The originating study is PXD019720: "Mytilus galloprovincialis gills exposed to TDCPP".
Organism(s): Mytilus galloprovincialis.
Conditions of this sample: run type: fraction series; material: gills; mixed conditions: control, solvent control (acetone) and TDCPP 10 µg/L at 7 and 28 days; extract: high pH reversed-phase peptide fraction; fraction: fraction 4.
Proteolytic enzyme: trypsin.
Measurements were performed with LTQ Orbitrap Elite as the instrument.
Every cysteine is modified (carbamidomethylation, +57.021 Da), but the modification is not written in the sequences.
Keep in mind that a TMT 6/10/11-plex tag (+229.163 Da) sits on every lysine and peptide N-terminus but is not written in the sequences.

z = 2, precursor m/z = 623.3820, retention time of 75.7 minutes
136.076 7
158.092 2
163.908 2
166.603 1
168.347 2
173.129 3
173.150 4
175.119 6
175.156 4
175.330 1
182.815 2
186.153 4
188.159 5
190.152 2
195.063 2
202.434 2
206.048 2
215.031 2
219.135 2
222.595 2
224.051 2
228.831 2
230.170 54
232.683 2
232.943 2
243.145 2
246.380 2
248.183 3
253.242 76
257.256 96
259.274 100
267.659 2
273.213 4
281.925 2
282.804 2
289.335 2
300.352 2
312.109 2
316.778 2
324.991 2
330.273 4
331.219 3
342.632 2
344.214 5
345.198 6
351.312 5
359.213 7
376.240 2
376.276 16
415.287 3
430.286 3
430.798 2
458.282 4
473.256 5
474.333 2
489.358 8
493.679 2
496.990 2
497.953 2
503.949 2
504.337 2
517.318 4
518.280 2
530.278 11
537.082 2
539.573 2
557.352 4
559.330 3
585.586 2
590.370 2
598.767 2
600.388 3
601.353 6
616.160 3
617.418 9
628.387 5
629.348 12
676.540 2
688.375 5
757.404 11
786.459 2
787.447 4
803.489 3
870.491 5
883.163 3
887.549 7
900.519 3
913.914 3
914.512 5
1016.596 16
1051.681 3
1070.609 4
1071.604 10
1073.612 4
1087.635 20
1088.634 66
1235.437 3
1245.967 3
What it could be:
1. ENGVQLK	90%
Elemental formula: C49[13C]8H98N12[15N]2O16; Calculated mass: 1244.7494 Da; Bonds covered: 6 of 6; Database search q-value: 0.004; Species: Mytilus galloprovincialis; Neutral mass: 1244.749 Da
Identified fragments:
- 230.170: intact tag
- 331.219: a1
- 359.213: b1
- 376.276: y1
- 473.256: b2
- 489.358: y2
- 530.278: b3
- 600.388: y3-17
- 601.353: a4
- 617.418: y3
- 629.348: b4
- 757.404: b5
- 870.491: b6
- 887.549: y6